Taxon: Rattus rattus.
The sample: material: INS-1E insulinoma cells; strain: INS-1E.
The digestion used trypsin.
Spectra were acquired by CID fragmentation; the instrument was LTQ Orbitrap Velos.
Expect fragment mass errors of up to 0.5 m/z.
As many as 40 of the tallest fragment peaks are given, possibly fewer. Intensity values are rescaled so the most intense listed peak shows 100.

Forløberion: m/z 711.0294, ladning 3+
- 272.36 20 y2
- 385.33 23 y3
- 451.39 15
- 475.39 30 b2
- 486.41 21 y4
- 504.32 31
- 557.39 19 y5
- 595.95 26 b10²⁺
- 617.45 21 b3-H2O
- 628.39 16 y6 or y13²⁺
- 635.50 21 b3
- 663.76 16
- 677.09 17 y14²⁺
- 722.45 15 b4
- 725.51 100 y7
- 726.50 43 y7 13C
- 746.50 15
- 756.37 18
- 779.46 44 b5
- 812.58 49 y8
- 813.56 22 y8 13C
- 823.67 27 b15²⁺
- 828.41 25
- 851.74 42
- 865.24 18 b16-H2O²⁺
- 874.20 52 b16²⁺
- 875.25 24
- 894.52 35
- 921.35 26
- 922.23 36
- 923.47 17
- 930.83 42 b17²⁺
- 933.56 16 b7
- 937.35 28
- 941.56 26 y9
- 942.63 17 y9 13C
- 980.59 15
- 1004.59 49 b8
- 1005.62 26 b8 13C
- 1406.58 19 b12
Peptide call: [iTRAQ8plex]-GLC[Carbamidomethyl]SGPGAGEESPAATLPR (0.99)
Modifications: an iTRAQ 8-plex tag on the N-terminus and carbamidomethylation on C3 | Molecular formula: C82[13C]7H147N26[15N]O31S | Mass error: -0.9 ppm | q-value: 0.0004 | Protein match: Membrane-associated progesterone receptor component 2 (Pgrmc2, Q5XIU9) | Stretches of unproven order: G1-L2, P6-G7, G9-E10, P13-A14, P18-R19